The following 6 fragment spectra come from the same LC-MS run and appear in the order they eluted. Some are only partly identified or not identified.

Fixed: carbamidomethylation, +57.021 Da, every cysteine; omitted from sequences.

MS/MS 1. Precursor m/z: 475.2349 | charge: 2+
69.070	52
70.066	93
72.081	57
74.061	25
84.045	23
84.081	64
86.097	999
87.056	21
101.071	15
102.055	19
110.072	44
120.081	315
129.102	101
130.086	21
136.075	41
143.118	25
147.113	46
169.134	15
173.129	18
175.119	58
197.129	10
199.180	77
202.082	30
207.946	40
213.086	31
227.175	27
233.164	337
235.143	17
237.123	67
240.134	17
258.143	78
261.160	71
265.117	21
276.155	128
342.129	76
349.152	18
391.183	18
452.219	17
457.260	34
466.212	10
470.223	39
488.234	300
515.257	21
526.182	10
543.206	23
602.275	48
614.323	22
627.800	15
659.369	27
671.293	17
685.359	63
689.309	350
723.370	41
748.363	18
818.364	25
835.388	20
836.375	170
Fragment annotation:
y1 147.113
y2 276.155
y3 391.183
y4 488.234
y5 602.275
y6 689.309
y7 836.375
b2 261.160
y1-H2O 129.102
y1-NH3 130.086
y2-H2O 258.143
y4-H2O 470.223
y6-H2O 671.293
y7-H2O 818.364
a2 233.164
int. SN 202.082
int. PD 213.086
int. PDE 342.129
int. FSN 349.152
imm(P) 70.066
imm(E-H2O) 84.045
imm(K-NH3) 84.081
imm(L/I) 86.097
imm(N) 87.056
imm(E) 102.055
imm(F) 120.081
ID: IFSNPDEK (prob. 0.99)
Error: -0.0 ppm; Matched intensity: 78%; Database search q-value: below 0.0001

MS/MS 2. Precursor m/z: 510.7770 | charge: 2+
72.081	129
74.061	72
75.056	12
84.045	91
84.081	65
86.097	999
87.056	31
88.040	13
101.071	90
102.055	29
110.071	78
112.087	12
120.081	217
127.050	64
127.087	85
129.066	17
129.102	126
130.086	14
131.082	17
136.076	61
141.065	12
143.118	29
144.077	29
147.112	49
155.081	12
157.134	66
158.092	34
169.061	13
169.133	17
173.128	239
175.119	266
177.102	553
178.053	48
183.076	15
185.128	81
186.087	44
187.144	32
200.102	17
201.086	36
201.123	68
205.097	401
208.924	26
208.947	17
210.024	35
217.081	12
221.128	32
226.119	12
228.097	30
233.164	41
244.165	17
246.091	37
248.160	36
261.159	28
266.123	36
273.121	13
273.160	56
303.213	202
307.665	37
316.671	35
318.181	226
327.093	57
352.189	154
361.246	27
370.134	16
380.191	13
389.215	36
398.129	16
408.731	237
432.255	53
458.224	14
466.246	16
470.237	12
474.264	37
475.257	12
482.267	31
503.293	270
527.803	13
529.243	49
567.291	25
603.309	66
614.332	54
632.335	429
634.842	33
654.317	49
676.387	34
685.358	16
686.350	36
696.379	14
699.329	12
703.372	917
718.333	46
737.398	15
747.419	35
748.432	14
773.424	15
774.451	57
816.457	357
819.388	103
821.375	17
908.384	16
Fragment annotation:
y1 175.119
y2 303.213
y3 432.255
y4 503.293
y5 632.335
y5++ 316.671
y6 703.372
y6++ 352.189
y7 816.457
y7++ 408.731
y8++ 482.267
b2 205.097
b3 318.181
b4 389.215
b7 718.333
y1-NH3 158.092
y5-H2O++ 307.665
y6-H2O 685.358
y6-NH3 686.350
a2 177.102
int. LA-CO 157.134
int. AE-H2O 183.076
int. LA 185.128
int. AE 201.086
int. FL-CO 233.164
int. FL 261.159
int. EAEK 458.224
imm(E-H2O) 84.045
imm(K-NH3) 84.081
imm(L/I) 86.097
imm(E) 102.055
imm(R-NH3) 112.087
imm(F) 120.081
ID: GFLAEAEKR (prob. 0.99)
Error: -0.5 ppm; Matched intensity: 70%; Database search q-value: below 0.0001

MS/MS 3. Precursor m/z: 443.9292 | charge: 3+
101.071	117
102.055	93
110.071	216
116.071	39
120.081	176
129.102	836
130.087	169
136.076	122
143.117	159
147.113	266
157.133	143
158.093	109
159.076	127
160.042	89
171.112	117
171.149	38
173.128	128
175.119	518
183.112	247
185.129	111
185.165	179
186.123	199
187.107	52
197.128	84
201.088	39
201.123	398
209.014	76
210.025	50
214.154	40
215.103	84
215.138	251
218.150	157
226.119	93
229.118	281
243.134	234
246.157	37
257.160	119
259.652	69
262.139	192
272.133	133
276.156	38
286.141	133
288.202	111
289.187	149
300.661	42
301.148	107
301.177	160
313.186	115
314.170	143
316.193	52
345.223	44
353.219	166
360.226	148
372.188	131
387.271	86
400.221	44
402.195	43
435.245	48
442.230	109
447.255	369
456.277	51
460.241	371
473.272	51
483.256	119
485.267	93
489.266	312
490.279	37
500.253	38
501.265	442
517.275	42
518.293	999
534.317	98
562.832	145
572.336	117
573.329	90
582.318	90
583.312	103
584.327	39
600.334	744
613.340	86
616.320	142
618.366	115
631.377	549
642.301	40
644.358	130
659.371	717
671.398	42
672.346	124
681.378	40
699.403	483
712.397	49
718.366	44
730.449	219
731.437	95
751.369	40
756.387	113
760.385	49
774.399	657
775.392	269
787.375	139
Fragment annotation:
y1 147.113
y2 262.139
y4 447.255
y5 518.293
y5++ 259.652
y6 631.377
y6++ 316.193
y7 730.449
b2 186.123
b3 301.148
b4 402.195
b5 501.265
b6 600.334
b7 699.403
y1-H2O 129.102
y1-NH3 130.087
y3-NH3++ 187.107
y9-NH3++ 456.277
b5-H2O 483.256
b6-H2O 582.318
b6-NH3 583.312
a5 473.272
a6 572.336
int. AGK 257.160
int. AGKD 372.188
ID: KGDTVVVIAGKDK (prob. 0.99)
Error: -0.4 ppm; Matched intensity: 39%; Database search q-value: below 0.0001

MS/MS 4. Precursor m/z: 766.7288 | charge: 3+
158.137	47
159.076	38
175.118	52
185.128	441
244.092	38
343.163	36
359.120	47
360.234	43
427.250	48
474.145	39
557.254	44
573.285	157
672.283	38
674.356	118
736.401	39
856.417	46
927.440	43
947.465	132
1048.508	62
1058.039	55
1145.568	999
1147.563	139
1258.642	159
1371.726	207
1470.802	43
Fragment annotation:
y1 175.118
y3 360.234
y7 674.356
y9 947.465
y10 1048.508
y11 1145.568
y11++ 573.285
y12 1258.642
y13 1371.726
y14 1470.802
b2 185.128
b10 927.440
int. DGA 244.092
int. GADV 343.163
int. ADDG 359.120
ID: ALADDGADVVLLPTSWGAGEGKR (prob. 0.90)
Error: -0.3 ppm; Matched intensity: 83%; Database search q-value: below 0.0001

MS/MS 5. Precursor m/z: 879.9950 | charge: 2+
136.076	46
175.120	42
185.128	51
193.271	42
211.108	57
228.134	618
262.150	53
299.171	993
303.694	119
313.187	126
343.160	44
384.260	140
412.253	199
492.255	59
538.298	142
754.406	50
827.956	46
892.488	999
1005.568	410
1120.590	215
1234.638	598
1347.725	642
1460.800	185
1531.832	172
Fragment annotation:
y1 175.120
y2 262.150
y4 538.298
y8 892.488
y9 1005.568
y10 1120.590
y11 1234.638
y12 1347.725
y13 1460.800
y14 1531.832
b2 228.134
b3 299.171
b4 412.253
b7 754.406
b2-NH3 211.108
a4 384.260
int. AI 185.128
int. QAI 313.187
int. LND 343.160
imm(Y) 136.076
ID: VQAILNDLPSAVYISR (prob. 0.99)
Error: +4.5 ppm; Matched intensity: 96%; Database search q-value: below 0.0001

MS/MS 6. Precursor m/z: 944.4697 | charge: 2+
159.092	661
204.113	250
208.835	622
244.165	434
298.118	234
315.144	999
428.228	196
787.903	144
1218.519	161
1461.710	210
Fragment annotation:
y2 244.165
b2 315.144
b3 428.228
b2-NH3 298.118
imm(W) 159.092
ID: WQLPENWTFVDEVPK (prob. 0.60)

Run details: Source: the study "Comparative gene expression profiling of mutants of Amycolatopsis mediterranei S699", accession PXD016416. The sample under study is from Amycolatopsis mediterranei S699. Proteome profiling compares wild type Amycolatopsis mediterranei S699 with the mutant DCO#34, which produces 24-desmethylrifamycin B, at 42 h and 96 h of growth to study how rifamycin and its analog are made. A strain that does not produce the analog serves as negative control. Proteins were subjected to digestion with trypsin. Instrument: Q Exactive.